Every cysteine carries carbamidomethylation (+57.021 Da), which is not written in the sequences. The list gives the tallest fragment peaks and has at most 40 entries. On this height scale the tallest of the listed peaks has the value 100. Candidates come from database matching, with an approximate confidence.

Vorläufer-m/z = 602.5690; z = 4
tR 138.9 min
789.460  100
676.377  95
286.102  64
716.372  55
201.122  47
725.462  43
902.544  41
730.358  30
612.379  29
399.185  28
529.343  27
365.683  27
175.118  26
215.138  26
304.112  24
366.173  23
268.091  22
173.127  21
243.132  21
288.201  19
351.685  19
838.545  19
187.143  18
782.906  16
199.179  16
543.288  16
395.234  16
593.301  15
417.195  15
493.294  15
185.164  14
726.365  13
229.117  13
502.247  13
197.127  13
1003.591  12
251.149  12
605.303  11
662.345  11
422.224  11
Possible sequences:
  DIHINHLLEIVQEHPVQNMK - fairly high, 90%
Modifications: none
Formula: C106H171N31O31S
Calculated mass: 2406.2478 Da
Explained intensity: 28%
Cleavages seen: 9 of 19
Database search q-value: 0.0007
Neutral mass: 2406.247 Da
Annotation:
  716.37 y6
  201.12 a2
  730.36 b6
  365.68 b6^2
  366.17 b3
  782.91 y13^2
  543.29 b9^2
  593.30 b5
  726.37 y12^2
  229.12 b2
  502.25 HINH internal
  605.30 y10^2
  422.22 b7^2

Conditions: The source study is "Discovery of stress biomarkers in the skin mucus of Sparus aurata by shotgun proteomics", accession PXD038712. The biological source of the sample is Sparus aurata. Sample details: material: skin mucus; treatment: hypoxia. The enzyme used for digestion was trypsin. Acquired on Q Exactive.